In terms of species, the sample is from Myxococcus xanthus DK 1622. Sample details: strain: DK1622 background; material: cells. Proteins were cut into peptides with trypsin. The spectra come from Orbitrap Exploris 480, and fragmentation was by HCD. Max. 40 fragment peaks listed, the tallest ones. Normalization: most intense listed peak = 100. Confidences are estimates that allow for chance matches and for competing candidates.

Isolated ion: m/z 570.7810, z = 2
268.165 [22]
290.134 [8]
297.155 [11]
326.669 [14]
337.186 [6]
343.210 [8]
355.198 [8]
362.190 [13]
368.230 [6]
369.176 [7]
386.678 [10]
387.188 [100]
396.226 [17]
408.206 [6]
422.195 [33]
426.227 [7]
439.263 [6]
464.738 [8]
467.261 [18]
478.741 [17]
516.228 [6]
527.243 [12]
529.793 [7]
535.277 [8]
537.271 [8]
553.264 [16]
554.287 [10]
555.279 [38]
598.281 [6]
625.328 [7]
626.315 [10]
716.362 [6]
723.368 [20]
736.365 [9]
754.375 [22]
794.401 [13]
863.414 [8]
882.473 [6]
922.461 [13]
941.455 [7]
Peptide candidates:
- GAAPVASAEPAAE (prob. 0.99)
Modified residues: none
Calculated monoisotopic mass: 1139.5459 Da
Error: +1.4 ppm
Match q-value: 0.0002
Protein match: Small ribosomal subunit protein uS2 (rpsB, Q1D1H9)
Location: 290-302
Organism: Myxococcus xanthus
Precursor neutral mass: 1139.547 Da
Cleavage: one end was not made by the enzyme
Order not shown by the fragments: G1-A3, A12-E13
What each peak is:
268.17 internal APV
290.13 y_3
297.16 b_4
355.20 internal PVAS
368.23 a_5
369.18 y_4-H2O
387.19 y_4
396.23 b_5
439.26 a_6
467.26 b_6
516.23 y_5
554.29 b_7
555.28 internal PVASAE
625.33 b_8
736.37 b_9-H2O
754.38 b_9
922.46 b_11
941.46 y_10